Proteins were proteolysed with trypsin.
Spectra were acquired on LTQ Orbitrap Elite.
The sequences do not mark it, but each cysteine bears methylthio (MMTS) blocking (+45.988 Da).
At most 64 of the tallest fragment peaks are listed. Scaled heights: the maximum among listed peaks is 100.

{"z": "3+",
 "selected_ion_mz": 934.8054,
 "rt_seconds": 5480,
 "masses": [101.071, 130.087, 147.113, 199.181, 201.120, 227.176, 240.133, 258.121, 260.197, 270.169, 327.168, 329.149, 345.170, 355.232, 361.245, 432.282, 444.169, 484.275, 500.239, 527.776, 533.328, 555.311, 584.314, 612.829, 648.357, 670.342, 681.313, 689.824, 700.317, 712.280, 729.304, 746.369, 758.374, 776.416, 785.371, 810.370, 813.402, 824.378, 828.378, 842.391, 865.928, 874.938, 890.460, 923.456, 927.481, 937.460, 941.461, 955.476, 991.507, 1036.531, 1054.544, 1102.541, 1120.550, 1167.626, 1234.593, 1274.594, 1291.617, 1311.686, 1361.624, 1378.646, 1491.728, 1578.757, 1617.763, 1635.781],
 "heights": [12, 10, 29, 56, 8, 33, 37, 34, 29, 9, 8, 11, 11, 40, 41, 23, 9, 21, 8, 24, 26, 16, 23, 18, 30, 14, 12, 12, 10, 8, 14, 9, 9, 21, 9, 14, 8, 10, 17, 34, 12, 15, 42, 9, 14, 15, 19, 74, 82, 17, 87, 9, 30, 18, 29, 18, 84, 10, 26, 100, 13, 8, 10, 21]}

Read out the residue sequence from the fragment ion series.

The precursor is at m/z 934.8054, its charge is 3+, and its neutral mass is 2801.394 Da.

y series, read from the C-terminus, beginning at water plus a proton (19.018):
y1 147.113: +128.095 = K
y2 260.197: +113.084 = L/I
y3 361.245: +101.048 = T
y4 432.282: +71.037 = A
y5 533.328: +101.046 = T
y6 648.357: +115.029 = D
y7 776.416: +128.059 = Q
y8 890.460: +114.044 = N
y9 991.507: +101.047 = T
y10 1120.550: +129.043 = E
y11 1234.593: +114.043 = N
y12 1291.617: +57.024 = G
y13 1378.646: +87.029 = S
y14 1491.728: +113.082 = L/I
y15 1578.757: +87.029 = S
y16 1635.781: +57.024 = G
From the last y ion to the intact peptide (MH+): 1166.62 = a gap of unknown composition

b series | from N-terminus | start H+ (1.007):
b2 227.176: +226.169 = possibly L/I + L/I
b3 355.232: +128.056 = Q
b4 484.275: +129.043 = E
b5 555.311: +71.036 = A
b6 670.342: +115.031 = D
b7 785.371: +115.029 = possibly D
b8 842.391: +57.020 = G
b9 955.476: +113.085 = L/I
b10 1054.544: +99.068 = V
b11 1167.626: +113.082 = L/I
b13 1311.686: +144.060 = a gap consistent with G + S

Reading, N- to C-terminus: <226.169>QEAD<115.029>GLVLGSLSGNETNQDTATLK (unresolved stretches are given as masses). Leu and Ile weigh the same, so both are written L.

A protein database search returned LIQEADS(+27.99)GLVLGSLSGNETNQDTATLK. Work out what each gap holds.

The gap of 226.169 is LI, calculated 226.168.
The gap of 115.029 is S(+27.99), calculated 115.027.
Its calculated mass is 2801.393 Da, and the precursor gives 2801.394.

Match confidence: highly likely
Interpreted peaks:
- 101.07: immonium Q
- 130.09: y1-NH3
- 147.11: y1
- 199.18: a2
- 227.18: b2
- 260.20: y2
- 329.15: internal QEA
- 355.23: b3
- 361.25: y3
- 432.28: y4
- 444.17: internal QEAD
- 484.28: b4
- 533.33: y5
- 555.31: b5
- 648.36: y6
- 670.34: b6
- 681.31: y13-NH3++
- 689.82: y13++
- 746.37: y14++
- 776.42: y7
- 785.37: b7
- 824.38: b8-H2O
- 842.39: b8
- 865.93: y17-H2O++
- 874.94: y17++
- 890.46: y8
- 927.48: a9
- 937.46: b9-H2O
- 955.48: b9
- 991.51: y9
- 1036.53: b10-H2O
- 1054.54: b10
- 1102.54: y10-H2O
- 1120.55: y10
- 1167.63: b11
- 1234.59: y11
- 1274.59: y12-NH3
- 1291.62: y12
- 1311.69: b13
- 1361.62: y13-NH3
- 1378.65: y13
- 1491.73: y14
- 1578.76: y15
- 1617.76: y16-H2O
- 1635.78: y16